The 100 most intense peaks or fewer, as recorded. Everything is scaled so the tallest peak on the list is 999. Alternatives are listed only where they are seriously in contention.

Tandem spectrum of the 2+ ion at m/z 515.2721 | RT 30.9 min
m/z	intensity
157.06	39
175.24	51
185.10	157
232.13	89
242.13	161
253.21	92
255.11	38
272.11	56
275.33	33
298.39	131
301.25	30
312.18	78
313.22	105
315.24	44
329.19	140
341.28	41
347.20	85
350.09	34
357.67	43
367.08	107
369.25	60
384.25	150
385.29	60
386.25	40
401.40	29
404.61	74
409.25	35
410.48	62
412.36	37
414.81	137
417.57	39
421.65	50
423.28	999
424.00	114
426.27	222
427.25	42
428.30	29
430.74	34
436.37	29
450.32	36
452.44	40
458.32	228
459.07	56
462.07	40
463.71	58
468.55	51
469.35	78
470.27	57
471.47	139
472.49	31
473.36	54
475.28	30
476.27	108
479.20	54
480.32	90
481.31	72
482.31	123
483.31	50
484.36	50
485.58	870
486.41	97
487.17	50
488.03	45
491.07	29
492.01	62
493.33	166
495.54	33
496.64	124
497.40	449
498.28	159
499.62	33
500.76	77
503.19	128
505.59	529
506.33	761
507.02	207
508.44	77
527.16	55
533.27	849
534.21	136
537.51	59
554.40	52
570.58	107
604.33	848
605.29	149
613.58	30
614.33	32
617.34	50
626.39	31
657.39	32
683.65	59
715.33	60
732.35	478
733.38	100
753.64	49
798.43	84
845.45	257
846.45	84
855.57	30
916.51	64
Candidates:
* IALQAGEDGR (confidence 0.99)
Modifications: none | Monoisotopic mass: 1028.5251 Da | Matched intensity: 53% | Bond coverage: 9 of 9 | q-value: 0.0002 | Protein match: Large ribosomal subunit protein bL9 (rplI, A0A1E7YY28) | Observed mass: 1028.530 Da
What each peak is:
175.24	y1
232.13	y2
347.20	y3
476.27	y4
533.27	y5
604.33	y6
732.35	y7
845.45	y8
423.28	y8++
916.51	y9
185.10	b2
298.39	b3
426.27	b4
497.40	b5
554.40	b6
798.43	b8
855.57	b9
329.19	y3-H2O
715.33	y7-NH3
409.25	b4-NH3
480.32	b5-NH3
469.35	a5
506.33	precursor-H2O++
427.25	b4 13C
498.28	b5 13C
534.21	y5 13C
605.29	y6 13C
733.38	y7 13C
846.45	y8 13C

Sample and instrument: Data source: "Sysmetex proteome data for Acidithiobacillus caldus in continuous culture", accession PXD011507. Organism: Acidithiobacillus caldus. Reference proteome of the acidophilic sulfur-oxidising bacterium Acidithiobacillus caldus grown axenically in continuous culture, part of a biomining project studying planktonic and biofilm cells of single and mixed acidophile cultures on chalcopyrite. Sample details: strain: DSM 8584; genome: GCF_000175575.2; setting: axenic continuous culture, 38 °C; medium: Mackintosh basal salt medium with 5 mM potassium tetrathionate, pH 2.0. Digestion enzyme: trypsin. Tandem mass spectra were obtained on LTQ Orbitrap Elite by means of CID fragmentation. Expect fragment mass errors of up to 0.5 m/z.